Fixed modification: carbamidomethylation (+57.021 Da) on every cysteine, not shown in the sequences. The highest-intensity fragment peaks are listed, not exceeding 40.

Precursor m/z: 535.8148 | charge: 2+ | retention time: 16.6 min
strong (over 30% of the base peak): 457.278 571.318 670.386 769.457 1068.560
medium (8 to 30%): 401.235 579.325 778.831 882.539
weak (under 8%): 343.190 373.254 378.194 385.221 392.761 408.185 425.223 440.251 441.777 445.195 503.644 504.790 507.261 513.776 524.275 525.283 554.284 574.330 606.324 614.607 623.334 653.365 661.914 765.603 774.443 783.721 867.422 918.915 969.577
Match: TSIVVNPNVK
Certainty: secure
Elemental formula: C47H83N13O15 | Explained intensity: 67% | Bonds covered: 6 of 9 | Protein match: Apple domain-containing protein (P43SY_007119, A0AAD5M3W0) | Order taken from the database: P7-K10
Assignments:
401.24: b4+
440.25: y4-NH3+
441.78: y8++
457.28: y4+
554.28: y5-NH3+
571.32: y5+
653.37: y6-NH3+
670.39: y6+
769.46: y7+
882.54: y8+
969.58: y9+

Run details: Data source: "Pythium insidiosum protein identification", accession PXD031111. Sample from Pythium sp. PV So7. The study profiles the secreted/extracellular proteome (secretome) of the human and animal pathogenic oomycete Pythium insidiosum, strain Pi-S, a clinical isolate. Cell-free culture filtrates from cultures grown at ambient (25 °C) and body (37 °C) temperature were analysed in duplicate to find temperature-responsive secreted proteins. Conditions of this sample: strain: Pi-S; material: cell-free culture filtrate; medium: Sabouraud dextrose broth; time: 7 days; treatment: 25 °C (ambient temperature). Peptides were generated by digestion with trypsin. The spectra were recorded on Bruker Daltonics micrOTOF series.